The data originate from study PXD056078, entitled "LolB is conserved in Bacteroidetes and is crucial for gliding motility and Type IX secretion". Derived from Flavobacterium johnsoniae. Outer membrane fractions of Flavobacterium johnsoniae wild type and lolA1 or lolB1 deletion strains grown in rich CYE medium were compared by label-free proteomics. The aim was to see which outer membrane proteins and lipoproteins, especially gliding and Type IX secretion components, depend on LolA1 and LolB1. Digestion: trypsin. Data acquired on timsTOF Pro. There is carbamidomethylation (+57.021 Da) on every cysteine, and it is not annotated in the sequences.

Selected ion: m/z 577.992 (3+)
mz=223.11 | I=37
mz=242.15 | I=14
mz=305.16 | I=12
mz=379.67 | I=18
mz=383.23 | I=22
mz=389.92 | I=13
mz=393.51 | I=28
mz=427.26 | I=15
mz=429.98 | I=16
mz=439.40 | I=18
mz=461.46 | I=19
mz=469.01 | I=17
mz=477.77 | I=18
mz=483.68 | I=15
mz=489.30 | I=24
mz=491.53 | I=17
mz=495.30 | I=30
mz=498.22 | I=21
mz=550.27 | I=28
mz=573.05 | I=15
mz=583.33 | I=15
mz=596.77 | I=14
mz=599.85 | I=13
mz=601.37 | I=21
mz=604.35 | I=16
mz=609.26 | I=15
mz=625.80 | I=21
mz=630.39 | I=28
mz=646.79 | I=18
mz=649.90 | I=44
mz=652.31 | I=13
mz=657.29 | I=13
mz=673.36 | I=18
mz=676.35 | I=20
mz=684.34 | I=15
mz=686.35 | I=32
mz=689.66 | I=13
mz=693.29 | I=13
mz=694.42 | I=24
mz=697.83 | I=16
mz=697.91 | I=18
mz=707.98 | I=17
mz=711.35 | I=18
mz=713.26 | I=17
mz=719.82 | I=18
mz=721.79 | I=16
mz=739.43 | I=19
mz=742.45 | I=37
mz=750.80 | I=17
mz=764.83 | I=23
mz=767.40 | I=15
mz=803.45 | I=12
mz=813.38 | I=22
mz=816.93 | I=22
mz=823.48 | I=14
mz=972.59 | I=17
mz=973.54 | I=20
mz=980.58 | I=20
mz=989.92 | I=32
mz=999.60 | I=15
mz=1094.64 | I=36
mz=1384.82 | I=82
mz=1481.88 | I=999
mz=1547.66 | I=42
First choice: SYPSVVKPMLQLIEK
P(correct): 70%
Other candidates: none of these (30%)
Measured neutral mass: 1730.954 Da
Peak assignments: 223.11 a2, 383.23 internal PSVV, 477.77 y8-NH3++, 583.33 internal PMLQL, 599.85 y10++, 630.39 y5, 1384.82 y12, 1481.88 y13